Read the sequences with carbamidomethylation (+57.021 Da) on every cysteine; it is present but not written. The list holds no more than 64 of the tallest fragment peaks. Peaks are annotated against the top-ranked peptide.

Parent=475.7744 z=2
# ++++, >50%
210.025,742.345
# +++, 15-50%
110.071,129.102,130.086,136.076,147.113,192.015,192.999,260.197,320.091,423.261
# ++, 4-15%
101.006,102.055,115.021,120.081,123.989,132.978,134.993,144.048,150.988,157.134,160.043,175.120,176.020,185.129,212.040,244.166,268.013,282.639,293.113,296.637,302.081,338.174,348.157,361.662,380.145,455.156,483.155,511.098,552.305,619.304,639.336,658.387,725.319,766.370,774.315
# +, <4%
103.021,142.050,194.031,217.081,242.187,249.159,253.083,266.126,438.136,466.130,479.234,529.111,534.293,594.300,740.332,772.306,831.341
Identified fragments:
147.11: y1 +K
244.17: y2 +P
266.13: b2 +HQ
594.30: b5 +TVQ
129.10: y1-18
130.09: y1-17
110.07: immonium H
Suggested sequence: HQTVQLPK
Conf.: likely
Measured neutral mass: 949.534 Da

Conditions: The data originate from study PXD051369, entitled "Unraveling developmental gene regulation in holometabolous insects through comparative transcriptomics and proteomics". Sample: Bombyx mori. Sample details: material: whole animal; time: egg, freshly laid (white); stage: egg. The proteins had been digested by trypsin. How were the spectra acquired? On Orbitrap Exploris 480, using HCD.